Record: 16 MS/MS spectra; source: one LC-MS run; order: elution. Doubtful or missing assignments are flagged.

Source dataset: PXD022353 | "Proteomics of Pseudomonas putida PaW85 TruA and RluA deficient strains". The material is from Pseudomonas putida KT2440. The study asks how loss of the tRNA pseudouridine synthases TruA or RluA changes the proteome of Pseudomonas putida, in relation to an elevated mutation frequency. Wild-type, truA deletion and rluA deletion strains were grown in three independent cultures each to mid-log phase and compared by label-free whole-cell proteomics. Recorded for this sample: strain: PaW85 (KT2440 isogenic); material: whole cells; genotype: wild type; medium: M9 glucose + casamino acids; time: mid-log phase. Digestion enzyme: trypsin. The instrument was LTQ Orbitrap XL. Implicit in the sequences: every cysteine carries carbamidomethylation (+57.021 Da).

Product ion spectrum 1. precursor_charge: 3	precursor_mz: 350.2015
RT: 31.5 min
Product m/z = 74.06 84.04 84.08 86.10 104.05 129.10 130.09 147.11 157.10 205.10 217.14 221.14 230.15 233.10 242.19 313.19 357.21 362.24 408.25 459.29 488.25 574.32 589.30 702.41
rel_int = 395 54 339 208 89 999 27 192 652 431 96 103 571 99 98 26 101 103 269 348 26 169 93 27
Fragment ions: 74.06 [y1^2+]; 84.08 [immonium K-NH3]; 86.10 [immonium L/I]; 104.05 [immonium M]; 129.10 [y1-H2O]; 130.09 [y1-NH3]; 147.11 [y1]; 205.10 [a2]; 221.14 [y4-H2O^2+]; 230.15 [y4^2+]; 233.10 [b2]; 242.19 [int(LK)]; 313.19 [int(PSK)]; 357.21 [int(LKD)]; 362.24 [y3]; 408.25 [y7^2+]; 459.29 [y4]; 488.25 [int(MLKD)]; 574.32 [y5]; 589.30 [b5]; 702.41 [y6]
Putative peptide: TMLKDPSKK selected as M+1, confident, 99%
Share of listed intensity explained: 85%; Bonds covered: 6 of 8; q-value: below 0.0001; Residues the ladder does not order: T1-M2, S7-K8

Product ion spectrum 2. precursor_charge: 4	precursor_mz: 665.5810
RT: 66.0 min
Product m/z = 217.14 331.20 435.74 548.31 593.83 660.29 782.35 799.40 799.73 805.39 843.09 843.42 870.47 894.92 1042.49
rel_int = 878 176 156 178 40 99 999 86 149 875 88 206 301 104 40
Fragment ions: 217.14 [a2]; 331.20 [y3]; 435.74 [y9^2+]; 548.31 [y11^2+]; 782.35 [b13^2+]; 805.39 [y22^3+]; 843.09 [y23^3+]; 843.42 [y23^3+ M+1]; 870.47 [y9]; 894.92 [b15^2+]
Putative peptide: MISDESDRFNPRDPKPADAGKPSK selected as M+1, tentative, 60%; or anything else, tentative, 40%

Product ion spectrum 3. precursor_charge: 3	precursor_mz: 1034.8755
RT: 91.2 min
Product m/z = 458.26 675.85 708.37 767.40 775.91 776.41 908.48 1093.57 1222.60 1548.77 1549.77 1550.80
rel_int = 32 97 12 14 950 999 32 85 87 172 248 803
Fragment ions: none
Putative peptide: no peptide assigned

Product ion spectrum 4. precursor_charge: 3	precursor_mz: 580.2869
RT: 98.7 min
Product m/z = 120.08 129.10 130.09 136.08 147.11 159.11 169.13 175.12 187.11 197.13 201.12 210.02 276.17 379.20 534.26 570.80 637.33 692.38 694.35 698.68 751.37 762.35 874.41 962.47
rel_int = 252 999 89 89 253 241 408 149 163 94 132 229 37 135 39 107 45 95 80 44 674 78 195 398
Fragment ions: 120.08 [immonium F]; 129.10 [y1-H2O]; 130.09 [y1-NH3]; 147.11 [y1]; 276.17 [b2]; 379.20 [y3]; 694.35 [y6]; 751.37 [y7]; 874.41 [b8]
Putative peptide: FKPNDGTNLGSEVTMK selected as M+1, fairly confident, 90%
Share of listed intensity explained: 54%; Bonds covered: 6 of 15; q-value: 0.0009; Residues the ladder does not order: F1-K2, P3-N8, S11-V13, T14-M15

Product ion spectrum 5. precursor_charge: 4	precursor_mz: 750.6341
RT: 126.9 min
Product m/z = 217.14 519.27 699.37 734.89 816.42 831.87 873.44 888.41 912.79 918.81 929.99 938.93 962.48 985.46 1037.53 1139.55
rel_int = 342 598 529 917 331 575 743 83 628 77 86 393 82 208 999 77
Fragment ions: 217.14 [a2]; 699.37 [y11^2+]; 734.89 [y12^2+]; 816.42 [y13^2+]; 873.44 [y14^2+]; 929.99 [y15^2+]; 1139.55 [b10]
Putative peptide: LMQETQHSALLNYAQTYQHRPLAQR selected as M+2, tentative, 60%; or anything else, tentative, 40%

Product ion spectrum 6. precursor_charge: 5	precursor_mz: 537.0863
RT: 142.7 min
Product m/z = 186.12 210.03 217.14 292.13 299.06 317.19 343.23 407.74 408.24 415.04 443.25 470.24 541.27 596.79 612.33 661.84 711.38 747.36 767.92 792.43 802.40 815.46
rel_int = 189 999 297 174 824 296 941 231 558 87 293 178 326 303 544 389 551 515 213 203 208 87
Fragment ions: 186.12 [int(GK)]; 317.19 [y3]; 470.24 [y8^2+]; 541.27 [y10^2+]; 596.79 [y11-NH3^2+]; 612.33 [y17^3+]; 661.84 [y12^2+]; 711.38 [y13^2+]; 747.36 [b7]; 767.92 [y14^2+]; 802.40 [y7]
Putative peptide: LGKGFDEVDGKIVLQAAHEQDLAAR selected as M+1, fairly confident, 90%
Share of listed intensity explained: 44%; Bonds covered: 9 of 24; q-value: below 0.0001; Residues the ladder does not order: L1-E7, D9-K11, L14-Q15, E19-L22, A23-R25

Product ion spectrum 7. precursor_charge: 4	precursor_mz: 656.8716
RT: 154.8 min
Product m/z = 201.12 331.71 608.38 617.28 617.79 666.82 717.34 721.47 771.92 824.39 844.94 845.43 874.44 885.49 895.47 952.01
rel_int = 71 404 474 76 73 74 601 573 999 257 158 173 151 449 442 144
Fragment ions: 331.71 [y5^2+]; 608.38 [b5]; 721.47 [b6]; 844.94 [y14^2+]; 895.47 [y15^2+]; 952.01 [y16^2+]
Putative peptide: QRPIIIITSNNEKELPDAFLRR selected as M+1, tentative, 60%; or anything else, tentative, 40%

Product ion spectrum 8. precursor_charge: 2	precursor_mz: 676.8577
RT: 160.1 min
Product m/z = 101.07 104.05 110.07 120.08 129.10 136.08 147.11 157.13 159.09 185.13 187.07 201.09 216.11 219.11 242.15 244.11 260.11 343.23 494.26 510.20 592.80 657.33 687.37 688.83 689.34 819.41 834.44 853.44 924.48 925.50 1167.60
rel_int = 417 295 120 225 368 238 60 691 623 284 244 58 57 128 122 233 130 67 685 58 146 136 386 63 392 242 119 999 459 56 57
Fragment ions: 129.10 [y1-H2O]; 136.08 [immonium Y]; 147.11 [y1]; 157.13 [a2]; 159.09 [immonium W]; 185.13 [b2]; 216.11 [int(GW-CO)]; 242.15 [b3]; 244.11 [int(GW)]; 494.26 [y4]; 657.33 [y5]; 853.44 [y7]; 924.48 [y8]
Putative peptide: ALGWAPVYPSYK selected as M+1, confident, 99%
Share of listed intensity explained: 61%; Bonds covered: 7 of 11; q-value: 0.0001; Residues the ladder does not order: A1-L2, P6-V7, P9-Y11

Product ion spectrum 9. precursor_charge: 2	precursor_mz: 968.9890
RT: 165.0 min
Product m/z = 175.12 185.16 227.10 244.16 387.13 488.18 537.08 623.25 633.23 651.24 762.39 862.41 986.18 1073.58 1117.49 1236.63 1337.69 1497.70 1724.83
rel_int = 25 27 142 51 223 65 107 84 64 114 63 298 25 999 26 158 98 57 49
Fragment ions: 175.12 [y1]; 185.16 [a2]; 227.10 [int(PE)]; 387.13 [int(PEC)]; 488.18 [int(PECT)]; 651.24 [int(PECTY)]; 762.39 [y7]; 862.41 [y15^2+]; 1073.58 [y10]; 1236.63 [y11]; 1337.69 [y12]
Putative peptide: LVPECTYPLTGIACVSR selected as M+1, tentative, 45%; or IVPECTYPLTGIACVSR selected as M+1, tentative, 45%

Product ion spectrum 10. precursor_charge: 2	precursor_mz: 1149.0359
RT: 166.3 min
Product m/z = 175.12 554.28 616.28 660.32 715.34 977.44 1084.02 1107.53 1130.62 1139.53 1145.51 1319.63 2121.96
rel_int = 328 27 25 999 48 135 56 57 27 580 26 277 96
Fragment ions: 175.12 [y1]; 554.28 [y10^2+]; 616.28 [b6]; 660.32 [y12^2+]; 715.34 [b7]; 977.44 [b9]; 1084.02 [y20^2+]; 1107.53 [y10]; 1139.53 [precursor-H2O^2+]; 1319.63 [y12]; 2121.96 [b20]
Putative peptide: EGMAQVVFDPDRAETFAAADR selected as M+1, fairly confident, 90%
Share of listed intensity explained: 98%; Bonds covered: 6 of 20; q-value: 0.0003; Residues the ladder does not order: G2-V6, F8-D9, P10-D11, R12-D20

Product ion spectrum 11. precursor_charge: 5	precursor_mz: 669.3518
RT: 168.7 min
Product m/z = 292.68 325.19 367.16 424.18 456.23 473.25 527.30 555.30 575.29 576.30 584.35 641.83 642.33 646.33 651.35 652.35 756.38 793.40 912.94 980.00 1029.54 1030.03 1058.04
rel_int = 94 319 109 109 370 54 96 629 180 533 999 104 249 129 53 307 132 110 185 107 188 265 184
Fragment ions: 292.68 [y5^2+]; 367.16 [int(PGPD)]; 584.35 [y5]; 642.33 [y12^2+]; 980.00 [b17^2+]; 1029.54 [b18^2+]; 1058.04 [b19^2+]
Putative peptide: IHEERHDPAGALREYALVGPGPDYLPAQLR selected as M+2, tentative, 60%; or anything else, tentative, 40%

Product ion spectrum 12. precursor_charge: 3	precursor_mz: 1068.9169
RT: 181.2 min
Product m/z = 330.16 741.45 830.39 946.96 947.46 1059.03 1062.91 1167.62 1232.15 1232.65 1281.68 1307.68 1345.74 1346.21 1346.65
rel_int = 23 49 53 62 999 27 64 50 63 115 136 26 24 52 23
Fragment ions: 330.16 [b3]; 741.45 [b7]; 1062.91 [precursor-NH3^3+]; 1167.62 [y21^2+]; 1232.15 [y22^2+]; 1232.65 [y22^2+ M+1]; 1281.68 [y23^2+]; 1307.68 [y11]
Putative peptide: LSELAKVEGDVISVQSLKDANVINQHIQR selected as M+1, tentative, 60%; or anything else, tentative, 40%

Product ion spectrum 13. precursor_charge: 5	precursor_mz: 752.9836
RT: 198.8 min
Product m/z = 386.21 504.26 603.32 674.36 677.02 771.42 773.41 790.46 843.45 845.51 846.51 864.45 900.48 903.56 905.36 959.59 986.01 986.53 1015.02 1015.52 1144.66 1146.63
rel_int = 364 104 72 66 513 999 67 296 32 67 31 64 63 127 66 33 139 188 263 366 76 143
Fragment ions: 386.21 [y7^2+]; 504.26 [y4]; 603.32 [y5]; 674.36 [y6]; 771.42 [y7]; 843.45 [b15^2+]; 986.01 [b17^2+]
Putative peptide: LAHELLADLHKETVDWVPNYDGTEQIPAVMPTR selected as M+2, tentative, 55%; or anything else, tentative, 45%

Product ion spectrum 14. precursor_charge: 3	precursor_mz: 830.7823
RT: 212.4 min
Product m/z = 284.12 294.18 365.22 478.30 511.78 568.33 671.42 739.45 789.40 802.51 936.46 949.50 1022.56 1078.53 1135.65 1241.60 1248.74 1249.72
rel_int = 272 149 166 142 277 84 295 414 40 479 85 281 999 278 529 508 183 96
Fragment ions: 284.12 [int(PAD)]; 294.18 [y2]; 365.22 [y3]; 478.30 [y4]; 511.78 [b9^2+]; 568.33 [b10^2+]; 739.45 [b6]; 949.50 [y8]; 1022.56 [b9]; 1078.53 [y9]; 1135.65 [b10]; 1241.60 [y10]; 1248.74 [b11]
Putative peptide: IINREIPADIIYEDDQILAFK selected as M+1, fairly confident, 90%
Share of listed intensity explained: 81%; Bonds covered: 9 of 20; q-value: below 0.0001; Residues the ladder does not order: I1-I6, P7-D9, D14-I17, F20-K21

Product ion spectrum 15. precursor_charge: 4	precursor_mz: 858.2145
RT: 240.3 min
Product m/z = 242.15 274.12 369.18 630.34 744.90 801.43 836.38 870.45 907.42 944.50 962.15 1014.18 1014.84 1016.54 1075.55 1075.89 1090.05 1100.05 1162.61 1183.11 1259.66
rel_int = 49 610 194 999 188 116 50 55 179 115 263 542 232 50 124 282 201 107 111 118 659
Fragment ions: 242.15 [int(AGI)]; 369.18 [b4-H2O]; 630.34 [y11^2+]; 744.90 [y14^2+]; 801.43 [y15^2+]; 1016.54 [y18^2+]; 1162.61 [y10]; 1259.66 [y11]
Putative peptide: ADLSIVFAGIKAPNPFWLASAPPTDKAYNVVR selected as M+1, tentative, 60%; or anything else, tentative, 40%

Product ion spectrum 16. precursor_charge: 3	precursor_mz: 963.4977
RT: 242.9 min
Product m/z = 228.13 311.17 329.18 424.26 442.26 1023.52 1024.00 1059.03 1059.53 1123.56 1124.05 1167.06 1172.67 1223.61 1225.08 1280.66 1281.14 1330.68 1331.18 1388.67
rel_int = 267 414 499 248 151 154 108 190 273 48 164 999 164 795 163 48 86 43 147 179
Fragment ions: 228.13 [b2]; 311.17 [b3-H2O]; 329.18 [b3]; 424.26 [b4-H2O]; 442.26 [b4]; 1023.52 [y18^2+]; 1059.03 [y19^2+]; 1059.53 [y19^2+ M+1]; 1123.56 [y20^2+]; 1124.05 [y20^2+ M+1]; 1167.06 [y21^2+]; 1172.67 [y10]; 1223.61 [y22^2+]; 1330.68 [y24^2+]; 1331.18 [y24^2+ M+1]
Putative peptide: LNTIISEACEGLAEVDGELIQRDTLK selected as M+1, tentative, 45%; or LNTIISEACEGLAEVDGDLIQRETLK selected as M+1, tentative, 45%